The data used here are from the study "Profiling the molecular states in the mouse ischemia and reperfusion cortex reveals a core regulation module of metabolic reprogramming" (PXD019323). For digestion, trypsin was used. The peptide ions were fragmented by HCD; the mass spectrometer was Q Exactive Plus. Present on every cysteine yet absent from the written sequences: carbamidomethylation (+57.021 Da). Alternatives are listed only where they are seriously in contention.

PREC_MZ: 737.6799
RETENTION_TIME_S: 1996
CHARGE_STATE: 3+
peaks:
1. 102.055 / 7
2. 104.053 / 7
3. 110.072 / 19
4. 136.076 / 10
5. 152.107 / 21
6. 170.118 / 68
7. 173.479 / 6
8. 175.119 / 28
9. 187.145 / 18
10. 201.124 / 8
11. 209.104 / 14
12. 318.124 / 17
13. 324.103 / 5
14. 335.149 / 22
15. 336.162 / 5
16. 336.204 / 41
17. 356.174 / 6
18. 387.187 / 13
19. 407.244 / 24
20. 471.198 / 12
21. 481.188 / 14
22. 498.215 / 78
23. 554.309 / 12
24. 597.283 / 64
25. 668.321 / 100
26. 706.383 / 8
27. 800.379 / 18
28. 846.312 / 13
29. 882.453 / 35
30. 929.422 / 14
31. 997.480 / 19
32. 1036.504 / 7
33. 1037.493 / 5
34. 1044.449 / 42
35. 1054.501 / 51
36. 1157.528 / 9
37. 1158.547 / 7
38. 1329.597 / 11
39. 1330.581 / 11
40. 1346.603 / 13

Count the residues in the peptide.
The peptide is 18 residues long.

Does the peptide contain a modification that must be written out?
Affirmative: hydroxyisobutyrylation on K13.

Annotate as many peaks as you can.
175.119 y1 | 335.149 y2 | 498.215 y3 | 597.283 y4 | 668.321 y5 | 882.453 y6 | 997.480 y7 | 1054.501 y8 | 336.204 b3 | 407.244 b4 | 554.309 b5 | 800.379 b7 | 929.422 b8 | 1044.449 b9 | 1157.528 b10 | 318.124 y2-NH3 | 481.188 y3-NH3 | 209.104 internal HA | 324.103 internal YC | 356.174 internal HAF | 387.187 internal GDK(hib) | 471.198 internal HAFD | 102.055 imm E | 104.053 imm M | 110.072 imm H | 136.076 imm Y

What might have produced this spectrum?
VVHAFDMEDLGDK(hib)AVYCR [0.90]

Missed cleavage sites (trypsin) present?
No missed sites.

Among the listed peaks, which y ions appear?
y1, y2, y3, y4, y5, y6, y7 and y8.